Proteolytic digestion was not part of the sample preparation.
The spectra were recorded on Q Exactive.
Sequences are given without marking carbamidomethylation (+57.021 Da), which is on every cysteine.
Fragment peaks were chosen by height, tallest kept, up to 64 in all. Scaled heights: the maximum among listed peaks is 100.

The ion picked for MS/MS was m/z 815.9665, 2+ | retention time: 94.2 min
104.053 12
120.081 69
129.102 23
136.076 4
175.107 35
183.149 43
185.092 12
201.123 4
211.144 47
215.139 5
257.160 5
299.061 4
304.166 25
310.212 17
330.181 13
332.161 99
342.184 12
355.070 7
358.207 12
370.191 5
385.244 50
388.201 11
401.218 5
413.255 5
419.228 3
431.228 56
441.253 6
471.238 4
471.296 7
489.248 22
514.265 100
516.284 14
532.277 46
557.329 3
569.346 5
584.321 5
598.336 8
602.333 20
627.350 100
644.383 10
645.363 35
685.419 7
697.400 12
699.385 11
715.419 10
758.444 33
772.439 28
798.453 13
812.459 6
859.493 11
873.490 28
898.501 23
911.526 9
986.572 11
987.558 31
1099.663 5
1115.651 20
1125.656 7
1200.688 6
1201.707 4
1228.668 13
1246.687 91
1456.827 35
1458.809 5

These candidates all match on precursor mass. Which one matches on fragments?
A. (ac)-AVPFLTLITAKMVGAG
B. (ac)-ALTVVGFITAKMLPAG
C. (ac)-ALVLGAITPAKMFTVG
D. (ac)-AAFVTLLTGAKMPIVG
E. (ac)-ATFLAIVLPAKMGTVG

(D)
Looking at matched b and y ions, we get 0 for A, 0 for B, 2 for C, 20 for D and 4 for E.

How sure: 0.99
Peak assignments:
y2+	175.107
y4+	385.244
y5+	516.284
y6+	644.383
y7+	715.419
y8+	772.439
y9+	873.490
y10+	986.572
y11+	1099.663
b2+	185.092
b3+	332.161
b4+	431.228
b5+	532.277
b6+	645.363
b7+	758.444
b8+	859.493
b10+	987.558
b11+	1115.651
b12+	1246.687
b14+	1456.827
b5-H2O+	514.265
b6-H2O+	627.350
b9-H2O+	898.501
b12-H2O+	1228.668
a3+	304.166
int(PI-CO)	183.149
int(VT)	201.123
int(PI)	211.144
int(TL)	215.139
int(GAK)	257.160
int(PIV)	310.212
int(MPI)	342.184
int(TGAK)	358.207
int(GAKM)	388.201
int(AFVT)	419.228
int(MPIV)	441.253
M immonium	104.053
F immonium	120.081